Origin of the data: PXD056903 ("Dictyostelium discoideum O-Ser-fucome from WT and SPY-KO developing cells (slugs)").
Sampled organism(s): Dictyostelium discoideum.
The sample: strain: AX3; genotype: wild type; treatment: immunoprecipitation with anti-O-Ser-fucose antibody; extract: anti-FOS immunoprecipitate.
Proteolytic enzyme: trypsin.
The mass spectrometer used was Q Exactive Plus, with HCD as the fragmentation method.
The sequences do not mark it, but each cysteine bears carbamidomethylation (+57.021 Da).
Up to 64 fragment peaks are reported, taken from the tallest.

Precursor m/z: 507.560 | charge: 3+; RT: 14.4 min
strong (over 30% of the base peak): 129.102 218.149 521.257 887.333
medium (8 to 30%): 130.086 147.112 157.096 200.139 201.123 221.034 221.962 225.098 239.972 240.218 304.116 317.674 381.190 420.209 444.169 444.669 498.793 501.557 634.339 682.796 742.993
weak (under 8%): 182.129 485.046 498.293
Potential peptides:
1) GVSHSCSGDITSDAK (99%)
Elemental formula: C59H97N19O26S
Intensity explained: 86%
Bond coverage: 7 of 14
Precursor neutral mass: 1519.658 Da
Stretches of unproven order: G1-V2, S3-H4, S5-D9, S12-D13
Labelled peaks: 129.102 a2; 130.086 y1-NH3; 147.112 y1; 157.096 b2; 200.139 y2-H2O; 201.123 y2-NH3; 218.149 y2; 225.098 internal-SH; 304.116 internal-TSD; 317.674 y6++; 381.190 b4; 420.209 y4; 444.169 b9++; 444.669 b9++ iso1; 501.557 p-H2O+++; 521.257 y5; 634.339 y6; 682.796 y13++; 887.333 b9